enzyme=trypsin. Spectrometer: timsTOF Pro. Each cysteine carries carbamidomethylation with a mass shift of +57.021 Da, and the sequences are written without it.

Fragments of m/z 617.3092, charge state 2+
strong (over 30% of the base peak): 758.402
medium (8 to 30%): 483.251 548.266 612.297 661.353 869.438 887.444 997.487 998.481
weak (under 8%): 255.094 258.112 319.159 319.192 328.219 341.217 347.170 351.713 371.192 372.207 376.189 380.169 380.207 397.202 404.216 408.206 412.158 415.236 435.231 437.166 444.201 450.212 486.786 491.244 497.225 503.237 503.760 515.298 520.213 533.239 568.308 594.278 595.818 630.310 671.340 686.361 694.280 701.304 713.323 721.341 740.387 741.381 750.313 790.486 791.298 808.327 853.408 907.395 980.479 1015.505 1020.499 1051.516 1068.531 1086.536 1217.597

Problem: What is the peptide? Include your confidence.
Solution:
#1 FAQEPLGSQEK - 99%

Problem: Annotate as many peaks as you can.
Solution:
347.170	b3
371.192	y7-NH3^2
404.216	y3
483.251	internal PLGSQ
491.244	y4
548.266	y5
612.297	internal PLGSQE
661.353	y6
740.387	y7-H2O
741.381	y7-NH3
758.402	y7
869.438	y8-H2O
887.444	y8
997.487	y9-H2O
998.481	y9-NH3
1015.505	y9
1068.531	y10-H2O
1086.536	y10

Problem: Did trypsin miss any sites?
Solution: No site was missed.

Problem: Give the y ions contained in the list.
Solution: y3, y4, y5, y6, y7, y8, y9 and y10.